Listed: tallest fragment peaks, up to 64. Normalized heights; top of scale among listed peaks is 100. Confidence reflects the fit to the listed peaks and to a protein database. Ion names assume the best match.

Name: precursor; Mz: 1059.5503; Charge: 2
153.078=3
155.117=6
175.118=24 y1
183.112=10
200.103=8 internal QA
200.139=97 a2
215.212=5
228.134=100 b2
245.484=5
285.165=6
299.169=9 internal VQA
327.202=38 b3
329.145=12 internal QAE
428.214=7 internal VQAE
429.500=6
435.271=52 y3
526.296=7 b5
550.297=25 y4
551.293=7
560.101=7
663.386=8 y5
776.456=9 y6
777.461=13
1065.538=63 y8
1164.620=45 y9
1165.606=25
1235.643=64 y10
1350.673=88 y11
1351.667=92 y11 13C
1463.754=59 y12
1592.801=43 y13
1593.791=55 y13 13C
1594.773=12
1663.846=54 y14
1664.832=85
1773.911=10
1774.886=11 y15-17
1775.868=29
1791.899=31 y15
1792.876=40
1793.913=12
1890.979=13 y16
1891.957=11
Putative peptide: NIVQAEIDAVC(cam)ELIDFLR (0.99)
Modified residues: carbamidomethylation on C11
Chemical formula: C93H152N24O30S
Mass error: +1.6 ppm
Matched intensity: 78%
Source protein: Multifunctional fusion protein (MEDL_18359, A0A8S3R7Q7)
Protein positions: 160-177
Observed mass: 2117.086 Da
Order not shown by the fragments: N1-I2, C11-E12, F16-L17

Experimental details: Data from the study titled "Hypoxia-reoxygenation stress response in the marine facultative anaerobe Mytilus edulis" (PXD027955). Sample species: Mytilus edulis. Sample details: material: digestive gland mitochondria; extract: phosphoprotein enrichment; treatment: hypoxia-reoxygenation (10 min anoxia, 15 min reoxygenation). The digesting enzyme was trypsin. Note that the instrument was Q Exactive.